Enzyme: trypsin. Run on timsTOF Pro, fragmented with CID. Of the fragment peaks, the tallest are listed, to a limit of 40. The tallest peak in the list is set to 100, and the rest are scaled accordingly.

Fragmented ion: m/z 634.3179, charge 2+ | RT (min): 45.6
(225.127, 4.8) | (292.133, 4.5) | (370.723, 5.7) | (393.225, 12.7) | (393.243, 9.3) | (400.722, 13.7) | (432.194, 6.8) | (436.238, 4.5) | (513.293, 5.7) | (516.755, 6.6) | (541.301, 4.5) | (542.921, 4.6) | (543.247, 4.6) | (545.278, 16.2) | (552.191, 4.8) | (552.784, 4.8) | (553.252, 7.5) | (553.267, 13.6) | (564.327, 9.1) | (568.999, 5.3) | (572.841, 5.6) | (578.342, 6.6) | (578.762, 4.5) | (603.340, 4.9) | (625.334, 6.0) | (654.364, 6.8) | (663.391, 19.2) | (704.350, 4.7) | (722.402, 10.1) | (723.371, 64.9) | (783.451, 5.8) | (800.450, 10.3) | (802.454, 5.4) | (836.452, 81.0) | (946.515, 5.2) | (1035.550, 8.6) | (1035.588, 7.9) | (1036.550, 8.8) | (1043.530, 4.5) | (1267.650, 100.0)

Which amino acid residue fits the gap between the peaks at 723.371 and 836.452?
gap=113.081; residue=leucine or isoleucine (L/I); residue mass=113.084

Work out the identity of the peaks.
y7 (836.452), y6 (723.371), b5 (545.278), y3 (393.225), y9 iso1 (1036.550), y9 (1035.550), y4 (553.252), b4 (432.194)

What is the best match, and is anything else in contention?
TMAQLGLC(cam)AFR
Confidence in the match: very high, 99%

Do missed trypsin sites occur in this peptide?
The peptide contains none.

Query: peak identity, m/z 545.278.
The ion b5 gives the peak at m/z 545.278; it corresponds to the first 5 residues (TMAQL), charge 1+.

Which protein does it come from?
Eukaryotic translation initiation factor 3 subunit C (TIF3C1, O49160), residues 543 to 553 (not unique: other genes encoding it, 8).